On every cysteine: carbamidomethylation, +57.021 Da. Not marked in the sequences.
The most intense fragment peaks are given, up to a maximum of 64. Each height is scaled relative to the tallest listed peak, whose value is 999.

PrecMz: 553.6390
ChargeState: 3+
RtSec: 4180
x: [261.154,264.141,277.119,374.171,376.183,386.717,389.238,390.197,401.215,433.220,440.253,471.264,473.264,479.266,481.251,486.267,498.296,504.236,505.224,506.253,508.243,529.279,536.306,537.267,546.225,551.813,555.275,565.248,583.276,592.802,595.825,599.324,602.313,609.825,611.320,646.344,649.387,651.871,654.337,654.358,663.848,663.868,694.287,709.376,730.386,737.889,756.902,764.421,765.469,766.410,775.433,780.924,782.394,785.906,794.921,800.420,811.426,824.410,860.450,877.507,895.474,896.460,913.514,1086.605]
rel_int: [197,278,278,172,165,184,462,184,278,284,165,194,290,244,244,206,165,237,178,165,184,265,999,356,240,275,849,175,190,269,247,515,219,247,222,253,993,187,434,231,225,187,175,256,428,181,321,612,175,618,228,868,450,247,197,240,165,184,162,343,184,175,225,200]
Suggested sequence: VTDKEVQIN[Ammonia-loss]IFEIK (confidence 75%); or VTDKEVQ[Ammonia-loss]INIFEIK (confidence 10%); or none of these (confidence 15%)
Localization is not certain.
From protein: Small ribosomal subunit protein uS3 (rpsC, A5FMZ4)
Residues: 93-106
Species: Flavobacterium johnsoniae
Assigned peaks (best match):
| m/z | ion |
|---|---|
| 389.238 | y3 |
| 536.306 | y4 |
| 555.275 | b5-H2O |
| 599.324 | y10-H2O++ |
| 649.387 | y5 |
| 654.337 | b6-H2O |
| 663.868 | y11-NH3++ |
| 756.902 | b13++ |
| 782.394 | b7-H2O |
| 800.420 | b7 |
| 895.474 | b8-H2O |
| 896.460 | b8-NH3 |
| 913.514 | b8 |
| 1086.605 | y9 |

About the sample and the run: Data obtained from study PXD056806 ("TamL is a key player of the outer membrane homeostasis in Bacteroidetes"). The sample was taken from Flavobacterium johnsoniae. Proteins were cut into peptides with trypsin. These spectra were measured on timsTOF Pro.